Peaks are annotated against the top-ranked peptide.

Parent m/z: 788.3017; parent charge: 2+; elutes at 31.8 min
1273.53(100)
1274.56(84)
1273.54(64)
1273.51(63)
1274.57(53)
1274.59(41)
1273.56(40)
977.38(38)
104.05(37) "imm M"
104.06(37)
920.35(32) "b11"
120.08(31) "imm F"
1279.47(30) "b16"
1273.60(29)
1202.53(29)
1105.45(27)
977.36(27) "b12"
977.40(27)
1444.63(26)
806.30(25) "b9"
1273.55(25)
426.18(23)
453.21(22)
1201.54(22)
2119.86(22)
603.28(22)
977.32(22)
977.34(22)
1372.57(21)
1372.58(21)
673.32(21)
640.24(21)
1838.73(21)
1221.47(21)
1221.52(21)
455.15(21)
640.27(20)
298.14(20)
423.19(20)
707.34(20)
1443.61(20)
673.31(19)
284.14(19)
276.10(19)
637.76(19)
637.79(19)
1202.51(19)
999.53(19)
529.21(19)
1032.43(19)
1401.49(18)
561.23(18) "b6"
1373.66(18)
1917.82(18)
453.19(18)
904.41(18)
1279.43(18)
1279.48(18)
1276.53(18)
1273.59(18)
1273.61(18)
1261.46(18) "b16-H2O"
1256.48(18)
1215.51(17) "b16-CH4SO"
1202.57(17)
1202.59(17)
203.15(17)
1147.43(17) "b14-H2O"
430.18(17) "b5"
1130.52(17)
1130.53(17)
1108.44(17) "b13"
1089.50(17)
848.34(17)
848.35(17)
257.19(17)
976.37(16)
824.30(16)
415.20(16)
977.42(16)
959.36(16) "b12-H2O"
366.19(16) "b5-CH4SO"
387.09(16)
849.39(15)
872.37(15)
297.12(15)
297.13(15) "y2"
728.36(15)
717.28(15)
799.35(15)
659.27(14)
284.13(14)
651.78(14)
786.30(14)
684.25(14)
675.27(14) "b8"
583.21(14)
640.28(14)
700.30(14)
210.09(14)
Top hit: PGM(+15.99)GAMGGMGGGMGGGMF (0.80) or PGMGAM(+15.99)GGMGGGMGGGMF (0.05)
Same sequence; the site is what is uncertain.
Protein match: 60 kDa heat shock protein, mitochondrial (HSPD1, P10809); Position in protein: 556-573; Organism: Homo sapiens; Precursor neutral mass: 1574.589 Da

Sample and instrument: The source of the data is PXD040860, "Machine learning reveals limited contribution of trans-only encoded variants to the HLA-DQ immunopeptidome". The origin of the sample is Homo sapiens. Conditions of this sample: run type: fraction series; strain: IHW09063; material: HLA-homozygous B lymphoblastoid cells; medium: RPMI with 15% fetal bovine serum and sodium pyruvate; extract: HLA-DQ-bound peptides (SPVL3 antibody affinity eluate); fraction: RP-HPLC fraction 24. No protease was added before measurement. What were the spectra measured on? TripleTOF 5600.